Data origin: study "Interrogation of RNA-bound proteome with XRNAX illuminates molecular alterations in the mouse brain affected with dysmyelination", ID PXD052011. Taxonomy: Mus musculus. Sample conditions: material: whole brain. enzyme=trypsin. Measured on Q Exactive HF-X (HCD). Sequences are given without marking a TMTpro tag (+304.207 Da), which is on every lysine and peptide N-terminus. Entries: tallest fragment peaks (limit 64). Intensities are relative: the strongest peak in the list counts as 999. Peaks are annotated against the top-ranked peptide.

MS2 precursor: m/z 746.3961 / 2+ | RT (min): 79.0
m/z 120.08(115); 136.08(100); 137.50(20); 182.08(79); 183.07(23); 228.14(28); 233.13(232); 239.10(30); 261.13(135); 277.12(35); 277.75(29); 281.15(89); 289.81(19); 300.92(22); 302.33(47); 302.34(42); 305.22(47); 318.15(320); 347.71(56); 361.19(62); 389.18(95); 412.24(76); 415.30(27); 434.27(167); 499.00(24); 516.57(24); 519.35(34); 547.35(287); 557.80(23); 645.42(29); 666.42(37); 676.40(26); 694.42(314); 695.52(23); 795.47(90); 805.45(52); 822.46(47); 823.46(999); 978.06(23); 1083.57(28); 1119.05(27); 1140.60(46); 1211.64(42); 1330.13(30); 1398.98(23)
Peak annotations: 182.08 is y1+ +Y, 281.15 is y2+ +V, 434.27 is b1+ +E, 547.35 is b2+ +L, 694.42 is b3+ +F, 823.46 is b4+ +E, 1083.57 is b6+ +PY, 1140.60 is b7+ +G, 1211.64 is b8+ +A, 676.40 is b3-H2O+, 805.45 is b4-H2O+, 519.35 is a2+, 666.42 is a3+, 795.47 is a4+, 228.14 is int GAV, 233.13 is int PY-CO, 261.13 is int PY, 277.12 is int FE, 318.15 is int PYG, 389.18 is int PYGA, 120.08 is imm(F), 136.08 is imm(Y)
Candidates:
* ELFEPYGAVY: 99%
Elemental formula: C66[13C]7H103N11[15N]2O20
Calculated monoisotopic mass: 1490.7618 Da
Source protein: CUGBP Elav-like family member 2 (Celf2, Q9Z0H4)
Position in protein: 58-67
Neutral mass: 1490.778 Da
Stretches of unproven order: P5-Y6